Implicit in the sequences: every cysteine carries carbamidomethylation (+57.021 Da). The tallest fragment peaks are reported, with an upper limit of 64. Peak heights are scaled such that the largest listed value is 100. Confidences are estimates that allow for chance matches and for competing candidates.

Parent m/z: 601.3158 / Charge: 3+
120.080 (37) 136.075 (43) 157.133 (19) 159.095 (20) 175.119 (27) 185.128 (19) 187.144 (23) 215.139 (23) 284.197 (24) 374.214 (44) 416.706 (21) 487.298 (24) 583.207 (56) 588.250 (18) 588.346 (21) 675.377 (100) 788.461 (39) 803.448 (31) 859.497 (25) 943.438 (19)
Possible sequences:
  ITDEELNQAISTIAQR	99%
Modifications: none
Monoisotopic mass: 1800.9218 Da
Ion assignments: 675.377 (y6); 374.214 (y3); 788.461 (y7); 175.119 (y1); 859.497 (y8); 487.298 (y4); 187.144 (a2); 215.139 (b2); 588.346 (y5); 185.128 (int AI); 943.438 (b8); 157.133 (int AI-CO); 588.250 (b5)

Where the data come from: Metaproteomic analysis of biological traces recovered from historical garments to identify proteins from humans, microbes and other organisms. Thirteen textile samples were analysed. Sample conditions: material: biological traces on historical clothing; extract: SDS-PAGE single band, trypsin digest. Protein digestion was performed with trypsin. Recorded on Orbitrap Astral.